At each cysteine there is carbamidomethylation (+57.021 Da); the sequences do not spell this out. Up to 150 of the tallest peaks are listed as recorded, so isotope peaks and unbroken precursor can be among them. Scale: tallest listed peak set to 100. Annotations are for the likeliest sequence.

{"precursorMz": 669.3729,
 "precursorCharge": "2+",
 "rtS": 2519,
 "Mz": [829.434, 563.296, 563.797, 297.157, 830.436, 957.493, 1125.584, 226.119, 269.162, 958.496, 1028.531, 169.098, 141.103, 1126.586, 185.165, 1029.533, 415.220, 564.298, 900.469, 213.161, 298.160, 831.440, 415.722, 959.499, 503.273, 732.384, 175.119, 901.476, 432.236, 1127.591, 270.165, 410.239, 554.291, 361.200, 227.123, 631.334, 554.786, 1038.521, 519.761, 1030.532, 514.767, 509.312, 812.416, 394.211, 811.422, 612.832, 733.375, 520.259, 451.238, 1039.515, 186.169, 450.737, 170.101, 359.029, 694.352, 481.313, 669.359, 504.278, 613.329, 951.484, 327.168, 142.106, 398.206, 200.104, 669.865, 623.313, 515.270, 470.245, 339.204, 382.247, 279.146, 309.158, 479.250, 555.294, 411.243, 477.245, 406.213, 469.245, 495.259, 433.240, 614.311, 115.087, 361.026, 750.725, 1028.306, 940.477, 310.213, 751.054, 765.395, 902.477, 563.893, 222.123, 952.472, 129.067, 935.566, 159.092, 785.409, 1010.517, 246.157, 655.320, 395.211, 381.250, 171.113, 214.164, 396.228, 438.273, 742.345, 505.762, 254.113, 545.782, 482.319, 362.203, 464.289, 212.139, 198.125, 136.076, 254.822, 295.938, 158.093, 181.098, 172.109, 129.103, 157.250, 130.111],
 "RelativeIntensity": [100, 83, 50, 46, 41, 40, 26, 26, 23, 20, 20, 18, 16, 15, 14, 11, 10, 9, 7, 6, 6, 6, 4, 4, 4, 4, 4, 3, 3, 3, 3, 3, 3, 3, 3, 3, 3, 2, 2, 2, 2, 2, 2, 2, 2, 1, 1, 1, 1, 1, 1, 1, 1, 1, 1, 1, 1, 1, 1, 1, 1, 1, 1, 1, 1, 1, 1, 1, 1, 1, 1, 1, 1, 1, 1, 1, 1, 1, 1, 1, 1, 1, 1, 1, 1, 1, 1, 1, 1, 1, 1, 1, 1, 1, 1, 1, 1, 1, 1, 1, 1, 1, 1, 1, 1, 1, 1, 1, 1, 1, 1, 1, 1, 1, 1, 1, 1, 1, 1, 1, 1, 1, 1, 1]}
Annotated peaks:
175.119 → y1 +R
361.200 → y2 +W
432.236 → y3 +A
503.273 → y4 +A
631.334 → y5 +Q
732.384 → y6 +T
829.434 → y7 +P
415.220 → y7++
900.469 → y8 +A
450.737 → y8++
957.493 → y9 +G
479.250 → y9++
1028.531 → y10 +A
514.767 → y10++
1125.584 → y11 +P
563.296 → y11++
612.832 → y12++ +V
213.161 → b2 +LV
310.213 → b3 +P
381.250 → b4 +A
438.273 → b5 +G
509.312 → b6 +A
158.093 → y1-NH3
614.311 → y5-NH3
811.422 → y7-H2O
406.213 → y7-H2O++
470.245 → y9-H2O++
1010.517 → y10-H2O
505.762 → y10-H2O++
554.291 → y11-H2O++
554.786 → y11-NH3++
185.165 → a2
481.313 → a6
129.067 → AG internal
141.103 → PA-CO internal
169.098 → PA internal
172.109 → QA-CO internal
200.104 → QA internal
226.119 → PAG internal
297.157 → PAGA internal
309.158 → PTQ-H2O internal
327.168 → PTQ internal
394.211 → PAGAP internal
398.206 → APTQ internal
469.245 → PTQAA internal
495.259 → PAGAPT internal
655.320 → PTQAAW internal
159.092 → immonium W
142.106 → PA-CO internal 13C
170.101 → PA internal 13C
186.169 → a2 13C
214.164 → b2 13C
227.123 → PAG internal 13C
298.160 → PAGA internal 13C
362.203 → y2 13C
395.211 → PAGAP internal 13C
415.722 → y7++ 13C
433.240 → y3 13C
482.319 → a6 13C
504.278 → y4 13C
515.270 → y10++ 13C
563.797 → y11++ 13C
564.298 → y11++ 13C2
613.329 → y12++ 13C
830.436 → y7 13C
831.440 → y7 13C2
901.476 → y8 13C
902.477 → y8 13C2
958.496 → y9 13C
959.499 → y9 13C2
1029.533 → y10 13C
1030.532 → y10 13C2
1126.586 → y11 13C
1127.591 → y11 13C2
First choice: LVPAGAPTQAAWR - 0.99
Modified residues: none; Theoretical neutral mass: 1336.7252 Da; Mass error: +4.5 ppm; Intensity explained: 92%; Bonds covered: 12 of 12; Protein match: Phosphatidylinositol-3,5-bisphosphate 3-phosphatase MTMR14 (MTMR14, Q8NCE2); Residues: 467-479; Taxon: Homo sapiens; Precursor neutral mass: 1336.731 Da

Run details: Source species: Homo sapiens. The fragments were produced by HCD.